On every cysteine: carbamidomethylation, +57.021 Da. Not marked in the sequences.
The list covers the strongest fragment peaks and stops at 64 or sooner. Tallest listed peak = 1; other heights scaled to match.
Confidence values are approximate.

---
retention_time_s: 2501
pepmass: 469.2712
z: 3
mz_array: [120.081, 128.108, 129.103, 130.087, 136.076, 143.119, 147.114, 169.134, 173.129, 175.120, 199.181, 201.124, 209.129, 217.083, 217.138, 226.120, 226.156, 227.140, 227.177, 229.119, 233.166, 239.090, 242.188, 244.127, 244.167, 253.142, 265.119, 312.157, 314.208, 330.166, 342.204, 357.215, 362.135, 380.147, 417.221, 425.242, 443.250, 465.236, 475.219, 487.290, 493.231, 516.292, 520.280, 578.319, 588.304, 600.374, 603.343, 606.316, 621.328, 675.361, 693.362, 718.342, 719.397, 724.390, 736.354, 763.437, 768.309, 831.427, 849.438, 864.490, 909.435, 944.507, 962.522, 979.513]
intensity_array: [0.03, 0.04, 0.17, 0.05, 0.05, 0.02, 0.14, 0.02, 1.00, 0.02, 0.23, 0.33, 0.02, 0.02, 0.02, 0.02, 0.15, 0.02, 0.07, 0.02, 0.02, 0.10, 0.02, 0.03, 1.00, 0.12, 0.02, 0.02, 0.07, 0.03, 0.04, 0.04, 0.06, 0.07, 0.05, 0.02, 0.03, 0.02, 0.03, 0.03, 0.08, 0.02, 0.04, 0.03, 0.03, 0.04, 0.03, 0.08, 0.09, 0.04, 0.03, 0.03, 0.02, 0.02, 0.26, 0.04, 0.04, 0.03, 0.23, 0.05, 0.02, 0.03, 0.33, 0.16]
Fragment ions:
ion	m/z
y1 +K	147.11
y2 +P	244.17
y4 +KD	487.29
y5 +I	600.37
y6 +Y	763.44
y7 +T	864.49
y8 +D	979.51
y10²⁺ +LI	603.34
b2 +SL	201.12
b3 +L	314.21
y1-H2O	129.10
y1-NH3	130.09
y2-H2O	226.16
y2-NH3	227.14
a2	173.13
int. LL-CO	199.18
int. DT	217.08
int. LL	227.18
int. ID	229.12
int. IK	242.19
int. TY	265.12
int. IDT-H2O	312.16
int. IDT	330.17
int. LID	342.20
int. IKD	357.22
int. DTY-H2O	362.14
int. DTY	380.15
int. LIDT	443.25
int. IDTY	493.23
int. YIKD	520.28
immonium Y	136.08
Peptide call: SLLIDTYIKDPK [almost certain, 99%]
Modified residues: none
Elemental formula: C65H108N14O20
Calculated monoisotopic mass: 1404.7864 Da
Mass error: +3.8 ppm
Bonds covered: 9 of 11
Observed mass: 1404.792 Da
Stretches of unproven order: S1-L2, K9-D10

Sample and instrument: Material from Homo sapiens was analysed. The fragments were produced by HCD.